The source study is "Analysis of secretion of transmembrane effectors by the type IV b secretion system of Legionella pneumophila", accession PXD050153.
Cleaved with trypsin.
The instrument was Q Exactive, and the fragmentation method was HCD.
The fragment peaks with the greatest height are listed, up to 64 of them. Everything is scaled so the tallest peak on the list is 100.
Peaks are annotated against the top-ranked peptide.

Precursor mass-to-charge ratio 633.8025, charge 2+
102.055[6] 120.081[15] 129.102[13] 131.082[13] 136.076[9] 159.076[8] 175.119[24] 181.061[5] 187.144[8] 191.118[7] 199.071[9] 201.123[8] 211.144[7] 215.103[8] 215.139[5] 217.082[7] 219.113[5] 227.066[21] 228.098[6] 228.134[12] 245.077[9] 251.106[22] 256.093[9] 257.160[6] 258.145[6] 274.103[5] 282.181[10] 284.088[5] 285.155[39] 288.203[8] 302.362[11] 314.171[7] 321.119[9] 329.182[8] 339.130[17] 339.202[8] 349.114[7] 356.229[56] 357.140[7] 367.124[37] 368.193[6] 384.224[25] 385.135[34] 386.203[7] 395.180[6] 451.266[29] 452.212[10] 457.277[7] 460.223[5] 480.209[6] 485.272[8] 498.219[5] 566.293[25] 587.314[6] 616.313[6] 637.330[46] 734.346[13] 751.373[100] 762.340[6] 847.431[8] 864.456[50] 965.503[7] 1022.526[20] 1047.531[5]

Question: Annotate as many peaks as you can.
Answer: 175.119 y1 +R, 288.203 y2 +I, 451.266 y3 +Y, 566.293 y4 +D, 637.330 y5 +A, 751.373 y6 +N, 864.456 y7 +L, 965.503 y8 +T, 1022.526 y9 +G, 245.077 b2 +ED, 734.346 y6-NH3, 847.431 y7-NH3, 227.066 b2-H2O, 284.088 b3-H2O, 385.135 b4-H2O, 498.219 b5-H2O, 102.055 a1, 217.082 a2, 274.103 a3, 131.082 internal GT-CO, 159.076 internal GT, 187.144 internal TL-CO, 215.139 internal TL, 228.134 internal LN, 329.182 internal TLN, 386.203 internal GTLN, 136.076 immonium Y

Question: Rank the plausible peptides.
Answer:
* EDGTLNADYIR: confident, 99%

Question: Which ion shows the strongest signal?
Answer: m/z 751.373, ion y6, the last 6 residues (NADYIR), charge 1+.

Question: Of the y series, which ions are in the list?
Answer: y1, y2, y3, y4, y5, y6, y7, y8 and y9.

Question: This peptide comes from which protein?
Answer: Dot/Icm T4SS effector RavS (ravS, A0A4T1ZJS3), residues 246 to 256 (shared; other genes: 2).